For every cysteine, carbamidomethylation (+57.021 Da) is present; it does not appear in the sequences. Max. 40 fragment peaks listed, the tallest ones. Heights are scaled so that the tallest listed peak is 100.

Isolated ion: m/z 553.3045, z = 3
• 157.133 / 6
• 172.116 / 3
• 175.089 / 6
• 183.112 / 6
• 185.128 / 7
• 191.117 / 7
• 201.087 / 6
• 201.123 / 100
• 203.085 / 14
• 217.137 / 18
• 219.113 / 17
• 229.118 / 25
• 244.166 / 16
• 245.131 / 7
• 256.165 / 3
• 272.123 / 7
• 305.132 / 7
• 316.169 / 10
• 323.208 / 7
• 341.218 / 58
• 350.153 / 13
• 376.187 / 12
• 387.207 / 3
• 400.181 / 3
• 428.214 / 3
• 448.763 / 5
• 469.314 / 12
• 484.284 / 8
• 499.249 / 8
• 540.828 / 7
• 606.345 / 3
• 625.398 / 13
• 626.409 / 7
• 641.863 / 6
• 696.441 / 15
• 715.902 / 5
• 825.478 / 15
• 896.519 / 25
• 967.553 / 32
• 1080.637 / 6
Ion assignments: 157.13 = internal IA-CO, 175.09 = internal AM-CO, 185.13 = internal IA, 191.12 = internal FA-CO, 201.09 = internal AE, 201.12 = a2, 203.09 = internal AM, 217.14 = internal MI-CO, 219.11 = internal FA, 229.12 = b2, 244.17 = y2, 245.13 = internal MI, 256.17 = internal IAA, 272.12 = internal AAE, 316.17 = internal AMI, 323.21 = y3-H2O, 341.22 = y3, 350.15 = internal FAM, 376.19 = b3, 387.21 = internal AMIA, 448.76 = y9++, 469.31 = y4, 484.28 = y10++, 540.83 = y11++, 606.35 = y12++, 625.40 = y6, 641.86 = y13++, 696.44 = y7, 825.48 = y8, 896.52 = y9, 967.55 = y10, 1080.64 = y11
Suggested sequence: DLFAMIAAEAGVKPPK
Chance of being right: 99%
Modified residues: none
Elemental formula: C76H124N18O21S
Calculated monoisotopic mass: 1656.8909 Da
Precursor mass error: +0.5 ppm
Protein: Dihydroflavonol 4-reductase (B9G79_17580, A0A1Z3NCR4)
Position in protein: 239-254
Protein's organism: Bdellovibrio bacteriovorus
Observed mass: 1656.892 Da

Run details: Proteolytic enzyme: trypsin. For these spectra the fragmentation method was HCD.